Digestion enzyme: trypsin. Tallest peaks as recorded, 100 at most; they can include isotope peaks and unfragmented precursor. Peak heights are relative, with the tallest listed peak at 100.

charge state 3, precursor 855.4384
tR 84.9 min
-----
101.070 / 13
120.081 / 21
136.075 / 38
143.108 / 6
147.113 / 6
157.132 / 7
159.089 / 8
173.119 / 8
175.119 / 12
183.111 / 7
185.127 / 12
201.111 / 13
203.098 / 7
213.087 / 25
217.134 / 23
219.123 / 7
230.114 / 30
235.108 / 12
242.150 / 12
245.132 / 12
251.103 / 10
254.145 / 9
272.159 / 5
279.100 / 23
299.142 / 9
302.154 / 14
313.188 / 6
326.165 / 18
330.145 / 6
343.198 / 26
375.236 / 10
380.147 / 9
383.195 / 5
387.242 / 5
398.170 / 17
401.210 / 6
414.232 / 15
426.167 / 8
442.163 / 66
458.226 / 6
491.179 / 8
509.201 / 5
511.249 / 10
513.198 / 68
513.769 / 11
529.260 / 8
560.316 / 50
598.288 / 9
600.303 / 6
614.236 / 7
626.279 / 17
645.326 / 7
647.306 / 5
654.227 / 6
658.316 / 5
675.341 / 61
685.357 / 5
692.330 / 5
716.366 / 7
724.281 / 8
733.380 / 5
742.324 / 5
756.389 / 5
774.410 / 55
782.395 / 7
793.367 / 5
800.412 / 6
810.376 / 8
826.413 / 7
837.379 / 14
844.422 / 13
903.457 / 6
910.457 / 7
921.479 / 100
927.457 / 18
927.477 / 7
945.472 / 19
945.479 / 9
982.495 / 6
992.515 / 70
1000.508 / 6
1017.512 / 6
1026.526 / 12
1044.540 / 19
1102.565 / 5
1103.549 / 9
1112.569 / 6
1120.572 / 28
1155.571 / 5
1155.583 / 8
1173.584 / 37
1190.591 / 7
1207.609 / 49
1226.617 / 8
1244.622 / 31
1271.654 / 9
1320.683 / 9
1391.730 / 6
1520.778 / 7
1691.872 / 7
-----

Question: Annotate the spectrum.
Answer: y1 = 175.119; y3 = 375.236; y5 = 560.316; y6 = 675.341; y7 = 774.410; y8 = 921.479; y9 = 992.515; y10 = 1120.572; y11 = 1207.609; y12 = 1320.683; y13 = 1391.730; y14 = 1520.778; b2 = 245.132; b3 = 302.154; b6 = 645.326; b7 = 716.366; b8 = 844.422; b9 = 945.472; b10 = 1044.540; b11 = 1173.584; b12 = 1244.622; y6-NH3 = 658.316; y10-H2O = 1102.565; y10-NH3 = 1103.549; y11-NH3 = 1190.591; b8-H2O = 826.413; b9-H2O = 927.457; b10-H2O = 1026.526; b11-H2O = 1155.571; b12-H2O = 1226.617; a2 = 217.134; int(AL-CO) = 157.132; int(AL) = 185.127; int(QT) = 230.114; int(GLT) = 272.159; int(QTVE) = 458.226; imm. Q = 101.070; imm. F = 120.081

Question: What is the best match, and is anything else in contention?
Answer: MLGLTEAQTVEALSQAFVDGQSLR (99%)

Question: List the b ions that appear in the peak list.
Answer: b2, b3, b6, b7, b8, b9, b10, b11 and b12.